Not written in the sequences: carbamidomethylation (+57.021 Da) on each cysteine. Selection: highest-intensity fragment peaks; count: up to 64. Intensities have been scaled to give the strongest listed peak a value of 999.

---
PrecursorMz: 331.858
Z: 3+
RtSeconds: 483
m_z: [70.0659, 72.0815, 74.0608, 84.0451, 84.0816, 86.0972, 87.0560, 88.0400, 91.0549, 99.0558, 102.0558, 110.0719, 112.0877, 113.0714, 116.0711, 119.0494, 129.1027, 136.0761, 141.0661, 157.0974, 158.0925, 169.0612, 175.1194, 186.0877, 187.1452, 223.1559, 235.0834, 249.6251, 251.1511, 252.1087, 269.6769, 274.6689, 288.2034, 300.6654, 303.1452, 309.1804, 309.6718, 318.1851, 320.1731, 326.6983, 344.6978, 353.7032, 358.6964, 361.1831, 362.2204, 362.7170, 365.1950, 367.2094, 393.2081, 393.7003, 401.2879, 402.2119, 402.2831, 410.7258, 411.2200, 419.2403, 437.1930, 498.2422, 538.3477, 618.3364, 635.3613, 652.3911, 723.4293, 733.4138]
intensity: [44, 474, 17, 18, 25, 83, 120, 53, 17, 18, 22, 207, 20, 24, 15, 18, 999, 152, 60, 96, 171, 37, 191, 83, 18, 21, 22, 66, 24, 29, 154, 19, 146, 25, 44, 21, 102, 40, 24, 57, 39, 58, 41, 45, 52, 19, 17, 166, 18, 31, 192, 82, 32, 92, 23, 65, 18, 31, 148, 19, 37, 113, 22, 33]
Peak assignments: 129.1027 a2; 72.0815 immonium V; 110.0719 immonium H; 401.2879 y3; 175.1194 y1; 158.0925 y1-NH3; 269.6769 y4(2+); 538.3477 y4; 288.2034 y2; 87.0560 immonium N; 652.3911 y5; 157.0974 b2; 410.7258 y7-NH3(2+); 86.0972 immonium L/I; 186.0877 internal NA; 419.2403 y7(2+); 353.7032 y6-NH3(2+); 326.6983 y5(2+); 362.2204 y6(2+); 318.1851 y5-NH3(2+); 635.3613 y5-NH3; 252.1087 internal NH; 251.1511 internal HI; 723.4293 y6; 223.1559 internal HI-CO; 112.0877 immonium R-NH3; 437.1930 internal NANH; 365.1950 internal NHI
Leading candidate: GVNANHIIR
Confidence: 99%
Alternative assignments: none
Modifications: none
Theoretical neutral mass: 992.5516 Da
Measured neutral mass: 992.552 Da
Residues the ladder does not order: G1-V2

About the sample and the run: For digestion, trypsin was used. Measured on Q Exactive (HCD).